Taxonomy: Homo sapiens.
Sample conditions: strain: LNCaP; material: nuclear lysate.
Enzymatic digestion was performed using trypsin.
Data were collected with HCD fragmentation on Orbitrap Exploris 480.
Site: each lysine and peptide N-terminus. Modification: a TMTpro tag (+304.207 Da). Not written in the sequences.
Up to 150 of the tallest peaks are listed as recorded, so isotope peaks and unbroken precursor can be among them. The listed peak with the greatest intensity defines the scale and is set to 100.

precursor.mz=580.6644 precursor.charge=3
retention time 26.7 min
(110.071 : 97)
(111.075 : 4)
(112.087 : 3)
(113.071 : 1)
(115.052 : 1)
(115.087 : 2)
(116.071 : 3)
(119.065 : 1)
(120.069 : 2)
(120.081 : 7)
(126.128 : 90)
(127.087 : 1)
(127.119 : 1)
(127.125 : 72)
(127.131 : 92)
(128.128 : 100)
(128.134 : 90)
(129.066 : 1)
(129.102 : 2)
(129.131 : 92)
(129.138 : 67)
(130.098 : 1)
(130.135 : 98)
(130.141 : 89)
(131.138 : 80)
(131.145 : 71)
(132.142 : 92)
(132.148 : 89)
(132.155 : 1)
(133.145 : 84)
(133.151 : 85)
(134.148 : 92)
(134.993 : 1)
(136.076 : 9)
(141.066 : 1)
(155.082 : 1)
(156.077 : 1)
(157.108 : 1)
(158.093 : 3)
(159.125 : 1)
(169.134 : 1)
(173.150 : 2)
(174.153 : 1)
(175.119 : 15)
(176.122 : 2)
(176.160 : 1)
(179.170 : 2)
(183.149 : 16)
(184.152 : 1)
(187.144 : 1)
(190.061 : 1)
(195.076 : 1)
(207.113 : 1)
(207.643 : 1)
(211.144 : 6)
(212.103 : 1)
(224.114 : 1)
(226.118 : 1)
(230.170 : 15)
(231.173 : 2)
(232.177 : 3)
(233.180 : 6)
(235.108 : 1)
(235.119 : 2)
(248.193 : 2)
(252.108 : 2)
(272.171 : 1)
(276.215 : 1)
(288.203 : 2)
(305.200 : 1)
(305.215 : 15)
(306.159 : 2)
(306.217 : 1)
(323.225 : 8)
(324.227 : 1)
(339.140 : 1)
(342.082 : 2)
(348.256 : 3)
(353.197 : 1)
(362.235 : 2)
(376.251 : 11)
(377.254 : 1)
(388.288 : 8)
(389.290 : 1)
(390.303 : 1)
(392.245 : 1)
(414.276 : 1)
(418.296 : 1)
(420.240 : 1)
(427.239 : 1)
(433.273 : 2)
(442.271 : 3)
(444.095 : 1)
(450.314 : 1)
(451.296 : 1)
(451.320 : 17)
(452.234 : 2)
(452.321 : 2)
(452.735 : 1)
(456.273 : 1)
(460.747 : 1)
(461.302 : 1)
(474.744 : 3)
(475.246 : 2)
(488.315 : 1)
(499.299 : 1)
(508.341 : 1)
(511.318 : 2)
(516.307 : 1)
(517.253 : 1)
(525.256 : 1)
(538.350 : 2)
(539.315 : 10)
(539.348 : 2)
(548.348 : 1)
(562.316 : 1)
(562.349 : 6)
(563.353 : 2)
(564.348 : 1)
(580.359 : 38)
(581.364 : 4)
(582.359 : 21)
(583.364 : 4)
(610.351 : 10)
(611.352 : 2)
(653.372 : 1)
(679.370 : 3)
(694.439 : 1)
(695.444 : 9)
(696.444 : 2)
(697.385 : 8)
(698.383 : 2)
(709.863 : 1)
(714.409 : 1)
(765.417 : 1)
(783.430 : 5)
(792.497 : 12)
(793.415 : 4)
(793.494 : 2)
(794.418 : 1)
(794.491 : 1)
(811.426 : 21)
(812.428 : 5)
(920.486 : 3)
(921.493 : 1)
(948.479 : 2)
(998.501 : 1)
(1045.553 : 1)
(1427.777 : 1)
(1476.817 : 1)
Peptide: AYASNHPIMK (prob. 0.99)
Elemental formula: C66[13C]14H128N16[15N]4O20S | Backbone bonds with an ion: 9 of 9 | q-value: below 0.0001 | Observed mass: 1738.971 Da
Fragment assignments:
110.07,H immonium
111.08,H immonium isotope
126.13,reporter ion
127.12,reporter ion
127.13,reporter ion
127.13,reporter ion
128.13,reporter ion
128.13,reporter ion
129.13,reporter ion
129.14,reporter ion
130.14,reporter ion
130.14,reporter ion
131.14,reporter ion
131.15,reporter ion
132.14,reporter ion
132.15,reporter ion
132.16,reporter ion
133.15,reporter ion
133.15,reporter ion
134.15,reporter ion
136.08,Y immonium
183.15,internal PI-CO
184.15,internal PI-CO isotope
207.11,internal YA-CO
211.14,internal PI
224.11,internal NH-CO
235.11,internal YA
235.12,internal HP
252.11,internal NH
305.22,cleaved tag
306.22,cleaved tag isotope
339.14,internal SNH
348.26,a1+
376.25,b1+
377.25,b1+ isotope
451.32,y1+
452.32,y1+ isotope
474.74,b6++
475.25,b6++ isotope
511.32,a2+
539.32,b2+
564.35,y2-H2O+
582.36,y2+
583.36,y2+ isotope
610.35,b3+
611.35,b3+ isotope
679.37,b4-H2O+
695.44,y3+
696.44,y3+ isotope
697.39,b4+
698.38,b4+ isotope
783.43,a5+
792.50,y4+
793.42,b5-H2O+
793.49,y4+ isotope
794.42,b5-H2O+ isotope
794.49,y4+ 2nd isotope
811.43,b5+
812.43,b5+ isotope
920.49,a6+
921.49,a6+ isotope
948.48,b6+